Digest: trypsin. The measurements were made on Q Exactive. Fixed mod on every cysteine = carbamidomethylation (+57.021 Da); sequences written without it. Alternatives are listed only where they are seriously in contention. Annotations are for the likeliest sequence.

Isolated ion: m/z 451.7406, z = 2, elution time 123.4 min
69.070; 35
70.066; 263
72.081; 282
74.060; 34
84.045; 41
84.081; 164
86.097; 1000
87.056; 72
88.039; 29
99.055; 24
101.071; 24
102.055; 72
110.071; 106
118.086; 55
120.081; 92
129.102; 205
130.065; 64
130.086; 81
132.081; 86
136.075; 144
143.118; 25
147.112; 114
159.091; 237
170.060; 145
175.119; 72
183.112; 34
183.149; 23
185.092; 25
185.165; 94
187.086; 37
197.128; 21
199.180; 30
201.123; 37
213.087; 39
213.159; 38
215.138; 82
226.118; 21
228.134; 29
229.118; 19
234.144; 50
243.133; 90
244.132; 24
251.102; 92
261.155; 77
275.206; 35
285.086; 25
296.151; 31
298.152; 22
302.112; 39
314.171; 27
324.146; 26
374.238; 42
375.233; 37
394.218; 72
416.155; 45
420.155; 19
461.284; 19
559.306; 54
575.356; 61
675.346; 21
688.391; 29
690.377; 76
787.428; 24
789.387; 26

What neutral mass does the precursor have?
Mass (neutral) 901.467 Da, computed as (m/z − 1.00728) × 2.

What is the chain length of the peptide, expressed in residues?
7 amino acid residues.

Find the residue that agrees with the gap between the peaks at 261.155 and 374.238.
Observed difference: 113.083. Matching residue: leucine or isoleucine (L/I). Residue mass: 113.084.

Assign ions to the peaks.
147.112 -> y_1, 261.155 -> y_2, 374.238 -> y_3, 675.346 -> y_5, 789.387 -> y_6, 228.134 -> b_2, 129.102 -> y_1-H2O, 130.086 -> y_1-NH3, 244.132 -> y_2-NH3, 416.155 -> internal-NDW, 84.081 -> imm(K-NH3), 86.097 -> imm(L/I), 87.056 -> imm(N), 88.039 -> imm(D), 159.091 -> imm(W)

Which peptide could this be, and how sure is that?
INDWLNK
Est. probability: 99%